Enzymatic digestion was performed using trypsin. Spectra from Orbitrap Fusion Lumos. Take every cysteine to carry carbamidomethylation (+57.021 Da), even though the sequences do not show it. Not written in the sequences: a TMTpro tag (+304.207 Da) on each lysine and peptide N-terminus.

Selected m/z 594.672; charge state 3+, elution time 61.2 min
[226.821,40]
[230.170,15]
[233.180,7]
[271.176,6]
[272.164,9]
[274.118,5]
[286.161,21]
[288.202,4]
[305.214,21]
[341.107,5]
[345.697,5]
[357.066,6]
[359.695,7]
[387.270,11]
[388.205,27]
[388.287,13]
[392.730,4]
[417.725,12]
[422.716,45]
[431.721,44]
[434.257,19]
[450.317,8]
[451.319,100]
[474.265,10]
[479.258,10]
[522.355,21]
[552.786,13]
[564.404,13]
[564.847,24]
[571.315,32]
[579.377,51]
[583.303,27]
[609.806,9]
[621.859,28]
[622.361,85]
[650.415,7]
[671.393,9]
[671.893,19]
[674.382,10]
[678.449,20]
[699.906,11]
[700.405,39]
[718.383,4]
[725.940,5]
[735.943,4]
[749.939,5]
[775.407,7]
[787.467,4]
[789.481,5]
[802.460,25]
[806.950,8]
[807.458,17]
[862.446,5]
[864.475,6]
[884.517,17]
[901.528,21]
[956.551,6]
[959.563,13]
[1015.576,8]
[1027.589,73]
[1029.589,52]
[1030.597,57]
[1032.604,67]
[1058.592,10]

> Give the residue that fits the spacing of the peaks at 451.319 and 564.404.
A gap of 113.085 fits leucine or isoleucine (L/I), residue mass 113.084.

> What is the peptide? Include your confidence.
EHFGSLENLK
Posterior probability: 99%
Other possibilities: n/a

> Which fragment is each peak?
  286.161 b2^2+
  305.214 intact tag
  359.695 b3^2+
  388.205 b4^2+
  422.716 b5-H2O^2+
  431.721 b5^2+
  434.257 b1
  451.319 y1
  479.258 b6-H2O^2+
  552.786 b7^2+
  564.404 y2
  571.315 b2
  609.806 b8^2+
  678.449 y3
  718.383 b3
  775.407 b4
  789.481 y4-H2O

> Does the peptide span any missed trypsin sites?
None present.

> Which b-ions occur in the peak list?
b1, b2, b3, b4, b5, b7 and b8.

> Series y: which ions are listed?
y1, y2 and y3.